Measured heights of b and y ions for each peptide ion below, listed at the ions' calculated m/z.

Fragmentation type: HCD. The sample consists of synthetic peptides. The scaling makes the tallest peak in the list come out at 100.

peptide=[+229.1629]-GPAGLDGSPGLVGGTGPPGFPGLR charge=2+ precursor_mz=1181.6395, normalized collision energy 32
[175.119,11] [y1]
[287.192,15] [b1]
[345.224,1] [y3]
[384.244,2] [b2]
[442.277,22] [y4]
[455.282,12] [b3]
[512.303,12] [b4]
[589.346,4] [y5]
[625.387,14] [b5]
[646.367,2] [y6]
[739.909,2] [y16(2+)]
[740.414,100] [b6]
[743.420,4] [y7]
[797.435,9] [b7]
[840.473,13] [y8]
[884.468,42] [b8]
[897.494,10] [y9]
[981.520,2] [b9]
[998.542,4] [y10]
[1038.542,9] [b10]
[1055.563,4] [y11]
[1112.585,21] [y12]
[1151.626,11] [b11]
[1211.653,9] [y13]
[1250.694,11] [b12]
[1307.716,3] [b13]
[1324.737,2] [y14]
[1364.737,2] [b14]
[1381.759,2] [y15]
[1465.785,4] [b15]
[1478.811,21] [y16]
[1522.806,5] [b16]
[1565.844,2] [y17]
[1622.865,28] [y18]
[1737.892,4] [y19]
[1907.997,1] [y21]
[1921.002,2] [b20]

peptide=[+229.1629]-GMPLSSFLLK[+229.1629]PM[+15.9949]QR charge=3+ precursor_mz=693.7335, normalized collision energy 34
[175.119,40] [y1]
[287.192,30] [b1]
[303.178,20] [y2]
[418.232,90] [b2]
[547.266,40] [y4]
[628.369,20] [b4]
[715.401,20] [b5]
[766.967,100] [b10(2+)]
[802.433,30] [b6]
[831.484,10] [y12(2+)]
[949.501,20] [b7]
[1062.586,10] [b8]

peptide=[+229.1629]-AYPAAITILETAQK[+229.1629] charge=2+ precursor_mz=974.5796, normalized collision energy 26
[301.207,30] [b1]
[376.276,9] [y1]
[464.271,100] [b2]
[504.334,19] [y2]
[561.323,5] [b3]
[575.371,10] [y3]
[676.419,19] [y4]
[703.398,8] [b5]
[742.948,11] [y12(2+)]
[805.462,27] [y5]
[816.482,39] [b6]
[824.480,19] [y13(2+)]
[917.529,16] [b7]
[918.546,29] [y6]
[1030.613,14] [b8]
[1031.630,9] [y7]
[1132.677,41] [y8]
[1143.698,16] [b9]
[1245.762,19] [y9]
[1272.740,15] [b10]
[1484.889,90] [y12]
[1572.883,6] [b13]
[1647.952,23] [y13]

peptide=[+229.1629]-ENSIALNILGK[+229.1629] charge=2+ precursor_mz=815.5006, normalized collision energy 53
[359.213,95] [b1]
[376.276,15] [y1]
[433.297,24] [y2]
[473.256,76] [b2]
[546.381,10] [y3]
[560.288,100] [b3]
[659.465,2] [y4]
[673.372,39] [b4]
[744.409,34] [b5]
[857.493,5] [b6]
[971.536,4] [b7]

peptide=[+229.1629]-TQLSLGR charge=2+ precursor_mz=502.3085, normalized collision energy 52
[175.119,74] [y1]
[232.140,14] [y2]
[331.218,100] [b1]
[345.224,11] [y3]
[432.257,15] [y4]
[459.276,95] [b2]
[545.341,7] [y5]
[572.361,28] [b3]
[659.393,14] [b4]
[673.399,3] [y6]

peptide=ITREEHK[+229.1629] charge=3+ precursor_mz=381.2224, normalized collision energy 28
[215.139,1] [b2]
[257.171,15] [y2(2+)]
[321.692,6] [y3(2+)]
[371.240,2] [b3]
[376.276,36] [y1]
[383.696,11] [b6(2+)]
[386.214,2] [y4(2+)]
[464.264,10] [y5(2+)]
[500.283,8] [b4]
[513.335,5] [y2]
[514.788,100] [y6(2+)]
[629.325,12] [b5]

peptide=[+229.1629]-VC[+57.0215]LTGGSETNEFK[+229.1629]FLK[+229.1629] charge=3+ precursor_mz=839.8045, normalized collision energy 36
[329.239,98] [b1]
[376.276,100] [y1]
[489.269,74] [b2]
[489.360,46] [y2]
[497.347,21] [y4(2+)]
[570.881,52] [y5(2+)]
[602.353,44] [b3]
[635.402,18] [y6(2+)]
[636.428,63] [y3]
[692.424,13] [y7(2+)]
[703.401,36] [b4]
[742.948,28] [y8(2+)]
[760.422,16] [b5]
[807.469,27] [y9(2+)]
[817.444,18] [b6]
[850.985,7] [y10(2+)]
[879.496,11] [y11(2+)]
[904.476,15] [b7]
[908.006,32] [y12(2+)]
[941.493,35] [b13(2+)]
[958.530,37] [y13(2+)]
[993.686,19] [y4]
[1015.072,32] [y14(2+)]
[1033.519,22] [b8]
[1071.569,15] [b15(2+)]
[1095.088,46] [y15(2+)]
[1134.566,9] [b9]
[1140.755,13] [y5]
[1248.609,10] [b10]
[1269.797,4] [y6]
[1377.652,16] [b11]
[1383.840,6] [y7]
[1484.888,5] [y8]
[1524.720,7] [b12]
[1613.930,2] [y9]
[1757.984,3] [y11]
[1815.005,5] [y12]
[1916.053,2] [y13]

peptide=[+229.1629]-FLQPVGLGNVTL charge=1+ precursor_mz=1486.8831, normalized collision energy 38
[233.150,1] [y2]
[377.239,74] [b1]
[490.323,67] [b2]
[618.381,100] [b3]
[715.434,7] [b4]
[814.502,11] [b5]
[869.509,1] [y9]
[871.524,12] [b6]
[984.608,3] [b7]
[1041.629,2] [b8]
[1155.672,4] [b9]

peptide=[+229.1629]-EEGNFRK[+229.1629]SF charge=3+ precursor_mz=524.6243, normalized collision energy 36
[166.086,18] [y1]
[253.118,18] [y2]
[359.213,35] [b1]
[383.742,6] [y4(2+)]
[457.276,12] [y5(2+)]
[481.748,24] [b6(2+)]
[488.255,51] [b2]
[542.809,63] [y7(2+)]
[545.277,49] [b3]
[607.330,61] [y8(2+)]
[610.376,84] [y3]
[659.320,100] [b4]
[806.388,35] [b5]
[962.489,12] [b6]
[1084.610,4] [y7]

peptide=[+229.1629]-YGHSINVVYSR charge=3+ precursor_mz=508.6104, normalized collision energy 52
[175.119,18] [y1]
[262.151,6] [y2]
[294.161,24] [b3(2+)]
[337.677,12] [b4(2+)]
[393.234,35] [b1]
[425.214,8] [y3]
[450.255,100] [b2]
[524.283,7] [y4]
[587.314,9] [b3]
[623.351,3] [y5]
[674.346,3] [b4]
[737.394,4] [y6]

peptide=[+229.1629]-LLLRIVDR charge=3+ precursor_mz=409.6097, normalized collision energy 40
[175.119,100] [y1]
[290.146,13] [y2]
[329.703,2] [y5(2+)]
[343.254,66] [b1]
[363.265,28] [b4(2+)]
[386.245,3] [y6(2+)]
[389.214,27] [y3]
[419.807,4] [b5(2+)]
[442.787,8] [y7(2+)]
[456.338,63] [b2]
[469.342,3] [b6(2+)]
[502.298,28] [y4]
[526.855,6] [b7(2+)]
[569.422,14] [b3]

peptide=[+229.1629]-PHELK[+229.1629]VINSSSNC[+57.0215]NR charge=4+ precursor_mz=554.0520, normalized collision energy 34
[175.119,14] [y1]
[232.645,11] [b2(2+)]
[289.162,2] [y2]
[297.166,23] [b3(2+)]
[353.708,11] [b4(2+)]
[355.227,100] [b5(3+)]
[388.250,68] [b6(3+)]
[425.944,9] [b7(3+)]
[449.193,9] [y3]
[463.959,14] [b8(3+)]
[464.282,20] [b2]
[492.969,5] [b9(3+)]
[532.337,34] [b5(2+)]
[563.235,14] [y4]
[581.871,36] [b6(2+)]
[593.324,11] [b3]
[638.413,11] [b7(2+)]
[650.267,25] [y5]
[680.363,5] [b14(3+)]
[695.435,11] [b8(2+)]
[737.299,11] [y6]
[738.951,2] [b9(2+)]
[754.396,5] [y11(2+)]
[824.332,14] [y7]
[938.374,18] [y8]
[1051.458,5] [y9]

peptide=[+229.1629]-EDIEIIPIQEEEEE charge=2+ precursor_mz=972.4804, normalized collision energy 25
[148.060,2] [y1]
[277.103,3] [y2]
[406.146,1] [y3]
[474.240,2] [b2]
[535.188,1] [y4]
[587.324,3] [b3]
[664.231,2] [y5]
[716.366,6] [b4]
[792.289,5] [y6]
[829.450,28] [b5]
[942.535,100] [b6]
[1002.426,42] [y8]
[1039.587,1] [b7]
[1115.510,4] [y9]
[1152.671,6] [b8]
[1280.730,4] [b9]
[1409.773,1] [b10]
[1538.815,1] [b11]